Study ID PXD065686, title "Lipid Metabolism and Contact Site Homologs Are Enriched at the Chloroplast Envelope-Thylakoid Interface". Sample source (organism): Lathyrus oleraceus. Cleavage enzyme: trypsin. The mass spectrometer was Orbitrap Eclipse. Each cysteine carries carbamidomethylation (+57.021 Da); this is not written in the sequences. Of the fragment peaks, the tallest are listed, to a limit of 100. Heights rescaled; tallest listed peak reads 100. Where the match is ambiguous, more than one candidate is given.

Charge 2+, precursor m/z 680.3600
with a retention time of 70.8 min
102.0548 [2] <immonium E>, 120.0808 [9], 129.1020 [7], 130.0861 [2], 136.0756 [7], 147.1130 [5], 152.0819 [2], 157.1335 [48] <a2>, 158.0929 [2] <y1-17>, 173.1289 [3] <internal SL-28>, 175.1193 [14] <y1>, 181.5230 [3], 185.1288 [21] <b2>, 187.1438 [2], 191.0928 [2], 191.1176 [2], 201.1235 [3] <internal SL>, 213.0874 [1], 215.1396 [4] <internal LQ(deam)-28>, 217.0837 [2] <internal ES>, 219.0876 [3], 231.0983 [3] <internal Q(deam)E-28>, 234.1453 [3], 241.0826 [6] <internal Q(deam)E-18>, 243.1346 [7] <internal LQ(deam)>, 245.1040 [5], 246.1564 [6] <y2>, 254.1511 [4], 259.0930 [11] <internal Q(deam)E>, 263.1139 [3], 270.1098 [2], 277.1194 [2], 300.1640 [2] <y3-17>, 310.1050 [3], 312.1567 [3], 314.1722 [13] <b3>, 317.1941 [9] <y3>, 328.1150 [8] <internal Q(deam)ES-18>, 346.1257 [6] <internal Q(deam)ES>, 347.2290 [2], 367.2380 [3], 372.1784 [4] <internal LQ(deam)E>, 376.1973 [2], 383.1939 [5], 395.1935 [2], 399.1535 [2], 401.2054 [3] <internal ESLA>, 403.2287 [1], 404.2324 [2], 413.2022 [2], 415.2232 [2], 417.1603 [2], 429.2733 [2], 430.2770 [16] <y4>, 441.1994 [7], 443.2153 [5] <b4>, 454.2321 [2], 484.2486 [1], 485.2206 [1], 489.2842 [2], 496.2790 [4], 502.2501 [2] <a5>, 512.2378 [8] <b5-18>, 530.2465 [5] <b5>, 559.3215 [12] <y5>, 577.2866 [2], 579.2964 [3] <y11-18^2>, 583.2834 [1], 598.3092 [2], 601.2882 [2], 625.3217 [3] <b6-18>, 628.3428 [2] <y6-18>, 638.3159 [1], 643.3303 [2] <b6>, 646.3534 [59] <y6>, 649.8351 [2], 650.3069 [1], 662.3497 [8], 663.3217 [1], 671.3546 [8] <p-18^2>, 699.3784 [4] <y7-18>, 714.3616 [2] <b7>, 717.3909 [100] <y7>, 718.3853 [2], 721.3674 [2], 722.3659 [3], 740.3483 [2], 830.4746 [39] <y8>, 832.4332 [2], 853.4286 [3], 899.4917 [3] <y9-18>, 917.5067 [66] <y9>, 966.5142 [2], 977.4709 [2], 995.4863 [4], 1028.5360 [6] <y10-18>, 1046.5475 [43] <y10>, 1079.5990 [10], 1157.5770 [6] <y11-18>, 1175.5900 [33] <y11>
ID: ALQ(deam)ESLASELAAR
How sure: 0.99
Formula: C57H98N16O22 | Precursor error: +0.9 ppm | Intensity explained: 79% | Backbone bonds with an ion: 11 of 12 | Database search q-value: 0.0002 | Precursor neutral mass: 1358.705 Da